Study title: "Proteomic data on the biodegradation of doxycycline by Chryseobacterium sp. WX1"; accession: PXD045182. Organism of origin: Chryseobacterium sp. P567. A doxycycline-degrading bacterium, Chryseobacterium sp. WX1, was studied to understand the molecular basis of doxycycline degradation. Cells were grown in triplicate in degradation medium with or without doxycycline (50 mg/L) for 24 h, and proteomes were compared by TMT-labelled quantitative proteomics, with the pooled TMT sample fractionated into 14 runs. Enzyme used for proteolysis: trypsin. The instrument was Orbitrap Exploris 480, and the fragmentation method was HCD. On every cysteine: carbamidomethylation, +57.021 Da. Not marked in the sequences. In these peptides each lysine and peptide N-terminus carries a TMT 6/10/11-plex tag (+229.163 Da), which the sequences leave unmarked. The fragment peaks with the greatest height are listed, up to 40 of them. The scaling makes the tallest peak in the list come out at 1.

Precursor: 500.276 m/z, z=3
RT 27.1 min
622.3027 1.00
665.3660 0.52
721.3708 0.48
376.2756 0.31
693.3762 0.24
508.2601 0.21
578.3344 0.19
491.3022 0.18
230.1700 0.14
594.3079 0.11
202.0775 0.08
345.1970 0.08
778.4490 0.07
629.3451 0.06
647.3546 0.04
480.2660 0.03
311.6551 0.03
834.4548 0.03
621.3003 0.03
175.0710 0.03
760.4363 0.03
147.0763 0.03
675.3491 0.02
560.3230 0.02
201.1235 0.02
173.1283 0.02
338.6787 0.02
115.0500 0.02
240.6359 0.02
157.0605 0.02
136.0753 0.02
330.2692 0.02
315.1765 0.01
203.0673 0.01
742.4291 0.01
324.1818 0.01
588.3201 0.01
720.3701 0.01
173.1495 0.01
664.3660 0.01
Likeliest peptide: DYNVLSSDK
P(correct): 99%
Alternatives: none found
Mods: only the fixed ones | Formula: C60[13C]8H109N13[15N]2O22 | Theoretical neutral mass: 1497.8081 Da | Bond coverage: 8 of 8 | Protein match: DUF4292 domain-containing protein (EU348_05575, A0A411DJZ7) | Position in protein: 153-161 | Neutral mass: 1497.806 Da | Stretches of unproven order: none
Peak annotations:
136.0753	Y immonium
147.0763	SS-CO internal
157.0605	SS-H2O internal
173.1283	LS-CO internal
175.0710	SS internal
201.1235	LS internal
203.0673	SD internal
230.1700	cleaved tag
324.1818	y4-H2O²⁺
345.1970	b1
376.2756	y1
480.2660	a2
491.3022	y2
508.2601	b2
560.3230	y3-H2O
578.3344	y3
594.3079	a3
622.3027	b3
647.3546	y4-H2O
665.3660	y4
693.3762	a4
721.3708	b4
760.4363	y5-H2O
778.4490	y5
834.4548	b5